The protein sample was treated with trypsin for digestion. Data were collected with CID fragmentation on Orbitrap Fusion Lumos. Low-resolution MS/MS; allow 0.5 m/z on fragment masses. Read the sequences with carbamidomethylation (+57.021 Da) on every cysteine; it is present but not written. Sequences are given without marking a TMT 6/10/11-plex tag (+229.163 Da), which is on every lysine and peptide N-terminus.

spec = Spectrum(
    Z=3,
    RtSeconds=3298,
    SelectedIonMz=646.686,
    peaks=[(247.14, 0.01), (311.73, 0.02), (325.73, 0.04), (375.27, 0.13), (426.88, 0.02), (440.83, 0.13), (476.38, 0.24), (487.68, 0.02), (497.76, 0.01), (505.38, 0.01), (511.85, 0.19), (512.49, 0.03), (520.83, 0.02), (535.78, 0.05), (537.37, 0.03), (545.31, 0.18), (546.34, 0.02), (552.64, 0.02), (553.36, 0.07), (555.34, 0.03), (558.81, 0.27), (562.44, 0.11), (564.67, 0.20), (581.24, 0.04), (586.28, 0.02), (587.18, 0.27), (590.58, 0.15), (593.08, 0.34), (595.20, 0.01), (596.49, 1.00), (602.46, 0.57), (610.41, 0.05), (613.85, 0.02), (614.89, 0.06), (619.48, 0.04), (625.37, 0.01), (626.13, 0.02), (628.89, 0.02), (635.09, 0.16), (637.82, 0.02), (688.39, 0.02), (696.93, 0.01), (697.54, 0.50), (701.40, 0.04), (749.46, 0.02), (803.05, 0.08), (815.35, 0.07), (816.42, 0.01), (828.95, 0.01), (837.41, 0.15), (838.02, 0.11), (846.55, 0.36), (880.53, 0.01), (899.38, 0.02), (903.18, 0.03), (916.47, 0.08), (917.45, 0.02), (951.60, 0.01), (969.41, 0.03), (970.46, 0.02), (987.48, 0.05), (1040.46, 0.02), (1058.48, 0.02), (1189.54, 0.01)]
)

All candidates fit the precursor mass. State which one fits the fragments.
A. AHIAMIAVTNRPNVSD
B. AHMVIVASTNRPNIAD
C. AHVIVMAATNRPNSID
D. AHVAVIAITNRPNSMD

Answer: C

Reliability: 99%
Fragment annotation: 325.73 [b4++] | 375.27 [b5++] | 440.83 [b6++] | 476.38 [b7++] | 511.85 [b8++] | 535.78 [b13+++] | 537.37 [b3] | 545.31 [y5] | 546.34 [y5 isotope] | 553.36 [b9-H2O++] | 562.44 [b9++] | 564.67 [b14+++] | 602.46 [b15+++] | 610.41 [b10-H2O++] | 619.48 [b10++] | 697.54 [b11++] | 749.46 [b5] | 803.05 [b13++] | 815.35 [y7] | 816.42 [y7 isotope] | 837.41 [b14-H2O++] | 846.55 [b14++] | 903.18 [b15++] | 916.47 [y8] | 917.45 [y8 isotope] | 969.41 [y9-H2O] | 970.46 [y9-H2O isotope] | 987.48 [y9] | 1058.48 [y10]